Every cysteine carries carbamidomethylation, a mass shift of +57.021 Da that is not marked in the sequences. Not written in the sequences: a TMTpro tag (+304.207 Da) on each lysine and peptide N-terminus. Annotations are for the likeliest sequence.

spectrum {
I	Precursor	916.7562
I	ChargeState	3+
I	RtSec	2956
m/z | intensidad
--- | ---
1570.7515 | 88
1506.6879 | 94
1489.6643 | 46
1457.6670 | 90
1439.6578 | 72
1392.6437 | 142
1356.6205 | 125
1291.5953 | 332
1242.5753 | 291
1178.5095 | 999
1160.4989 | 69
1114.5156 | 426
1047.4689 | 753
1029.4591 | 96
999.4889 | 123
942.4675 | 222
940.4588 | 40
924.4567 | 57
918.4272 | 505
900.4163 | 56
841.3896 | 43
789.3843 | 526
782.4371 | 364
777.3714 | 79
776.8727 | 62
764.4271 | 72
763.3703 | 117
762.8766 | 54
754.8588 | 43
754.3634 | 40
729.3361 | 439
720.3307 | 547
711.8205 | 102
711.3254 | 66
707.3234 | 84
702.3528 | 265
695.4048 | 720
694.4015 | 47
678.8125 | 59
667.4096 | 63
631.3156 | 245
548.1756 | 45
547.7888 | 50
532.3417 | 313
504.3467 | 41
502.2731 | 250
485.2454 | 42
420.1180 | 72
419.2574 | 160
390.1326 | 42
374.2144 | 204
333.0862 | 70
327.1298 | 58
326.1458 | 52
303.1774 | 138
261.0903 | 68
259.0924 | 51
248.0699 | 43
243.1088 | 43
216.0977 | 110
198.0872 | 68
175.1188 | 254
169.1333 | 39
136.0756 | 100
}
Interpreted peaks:
- 1178.5095: y10
- 1047.4689: y9
- 695.4048: b3
- 789.3843: y7
- 918.4272: y8
- 1114.5156: b7
- 782.4371: b4
- 1291.5953: y11
- 532.3417: b2
- 1242.5753: b8
- 702.3528: y6
- 175.1188: y1
- 502.2731: y4
- 631.3156: y5
- 942.4675: b5
- 374.2144: y3
- 419.2574: b1
- 1392.6437: y12
- 303.1774: y2
- 1356.6205: b9
- 999.4889: b6
- 216.0977: int NT
- 136.0756: Imm-Y
- 1029.4591: y9-18
- 1506.6879: y13
- 1457.6670: b10
- 1570.7515: b11
- 420.1180: int SCGD
- 764.4271: b4-18
- 1439.6578: b10-18
- 333.0862: int CGD
- 1160.4989: y10-18
- 261.0903: int ME
- 198.0872: int NT-18
- 667.4096: a3
- 924.4567: b5-18
- 900.4163: y8-18
- 259.0924: int EE
- 1489.6643: y13-17
- 243.1088: int QN
- 248.0699: int SC
- 390.1326: int MEE
- 485.2454: y4-17
- 504.3467: a2
Interpretation: NLYSCGDQNTLMEESAEQAQR
P(correct): 99%
Alternative assignments: none in contention
Modifications: only the fixed ones
Molecular formula: C105[13C]7H179N31[15N]2O43S2
Explained intensity: 81%
Protein: Dynamin-1 (Dnm1, P39053)
Residues: 704-724
Precursor neutral mass: 2747.247 Da
Order taken from the database: none

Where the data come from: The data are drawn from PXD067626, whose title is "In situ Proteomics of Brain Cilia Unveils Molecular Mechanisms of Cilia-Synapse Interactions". Sample: Mus musculus. Sample details: extract: streptavidin-enriched biotinylated proteins. The proteins underwent trypsin digestion. The method of fragmentation was HCD.